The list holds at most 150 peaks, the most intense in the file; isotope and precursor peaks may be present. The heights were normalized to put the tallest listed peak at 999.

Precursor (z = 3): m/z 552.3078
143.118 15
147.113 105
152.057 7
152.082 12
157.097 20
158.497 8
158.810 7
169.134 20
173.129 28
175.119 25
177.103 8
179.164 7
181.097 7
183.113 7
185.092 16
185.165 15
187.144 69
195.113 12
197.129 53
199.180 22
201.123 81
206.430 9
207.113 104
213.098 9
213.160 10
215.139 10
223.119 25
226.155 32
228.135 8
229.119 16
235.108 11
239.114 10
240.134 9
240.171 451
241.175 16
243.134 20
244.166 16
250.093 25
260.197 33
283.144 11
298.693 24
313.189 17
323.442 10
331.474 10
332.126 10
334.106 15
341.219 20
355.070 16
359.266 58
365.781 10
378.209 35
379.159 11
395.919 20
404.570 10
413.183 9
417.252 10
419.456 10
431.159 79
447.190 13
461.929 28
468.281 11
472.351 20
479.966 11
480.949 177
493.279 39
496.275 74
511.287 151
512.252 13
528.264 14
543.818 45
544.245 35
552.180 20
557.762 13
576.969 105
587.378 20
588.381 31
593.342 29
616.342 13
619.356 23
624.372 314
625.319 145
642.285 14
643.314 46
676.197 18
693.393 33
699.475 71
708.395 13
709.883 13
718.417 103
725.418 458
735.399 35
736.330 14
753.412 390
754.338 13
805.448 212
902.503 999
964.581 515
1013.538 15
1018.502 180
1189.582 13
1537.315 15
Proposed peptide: KPPTSLEPSMDIVLK
Match confidence: 0.99
PTMs: none; Molecular formula: C74H127N17O23S; Calculated mass: 1653.9011 Da; Bonds covered: 11 of 14; Organism: Mus musculus; Order not fixed by the main ion series: K1-P2, P3-S5
Peak annotations: 147.113 y(1), 157.097 int PS-28, 173.129 int SL-28, 183.113 int SL-18, 185.092 int PS, 185.165 int IV-28, 195.113 int PP, 201.123 int SL, 213.160 int IV, 215.139 int LE-28, 226.155 b(2), 229.119 int DI, 243.134 int LE, 260.197 y(2), 334.106 int SMD, 359.266 y(3), 431.159 int PSMD, 447.190 int SMDI, 472.351 y(4), 493.279 b(5)-18, 496.275 int PPTSL, 511.287 b(5), 528.264 int PTSLE, 544.245 int PSMDI, 587.378 y(5), 624.372 b(6), 625.319 int PPTSLE, 643.314 int PSMDIV, 718.417 y(6), 725.418 a(7), 735.399 b(7)-18, 753.412 b(7), 805.448 y(7), 902.503 y(8), 1013.538 y(9)-18

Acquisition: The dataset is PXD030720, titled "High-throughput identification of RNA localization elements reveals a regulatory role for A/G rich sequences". The sample analysed here came from Mus musculus. The sample: material: RNA pull-down eluate from differentiated neuronal cell lysate; extract: desthiobiotinylated RNA affinity purification. The digest was prepared with trypsin. The data come from Q Exactive HF. Fragments with a clear isotope pattern were recalculated as singly charged ions.